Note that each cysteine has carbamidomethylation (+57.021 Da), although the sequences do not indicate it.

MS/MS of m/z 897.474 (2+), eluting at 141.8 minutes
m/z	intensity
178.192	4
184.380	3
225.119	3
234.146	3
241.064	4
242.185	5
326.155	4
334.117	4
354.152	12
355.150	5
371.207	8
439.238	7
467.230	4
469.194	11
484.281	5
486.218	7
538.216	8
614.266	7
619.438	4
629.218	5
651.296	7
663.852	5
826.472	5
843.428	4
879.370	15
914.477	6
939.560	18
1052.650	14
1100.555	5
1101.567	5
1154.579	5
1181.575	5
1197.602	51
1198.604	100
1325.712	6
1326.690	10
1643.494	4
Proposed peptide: [Gln->pyro-Glu]-QLEDCLILQTLLHSK
Certainty: 99%
Could also be: none found
PTMs: cyclisation to pyroglutamate on the N-terminus
Elemental formula: C79H132N20O25S
Calculated mass: 1792.9393 Da
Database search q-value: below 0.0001
From protein: Rab3 GTPase-activating protein non-catalytic subunit (RAB3GAP2, Q9H2M9)
Location: 892-906
Species: Homo sapiens
Residues the ladder does not order: Q1-L2, E3-D4, Q9-T10, S14-K15
Ions assigned:
178.192	4	?
184.380	3	?
225.119	3	b2
234.146	3	y2
241.064	4	?
242.185	5	?
326.155	4	?
334.117	4	?
354.152	12	?
355.150	5	?
371.207	8	y3
439.238	7	?
467.230	4	?
469.194	11	b4
484.281	5	y4
486.218	7	?
538.216	8	?
614.266	7	?
619.438	4	?
629.218	5	b5
651.296	7	?
663.852	5	?
826.472	5	y7
843.428	4	?
879.370	15	?
914.477	6	?
939.560	18	y8
1052.650	14	y9
1100.555	5	?
1101.567	5	?
1154.579	5	?
1181.575	5	?
1197.602	51	b10
1198.604	100	?
1325.712	6	?
1326.690	10	?
1643.494	4	?

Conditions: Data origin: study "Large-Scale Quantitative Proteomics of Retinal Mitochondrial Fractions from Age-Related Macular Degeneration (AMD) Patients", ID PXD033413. Sample: Homo sapiens. Sample conditions: material: retinal pigment epithelium, organelle-enriched fraction; clinical group: early AMD (Minnesota Grading System stage 2). The proteins were cleaved with trypsin. Spectra were acquired on Orbitrap Fusion Lumos.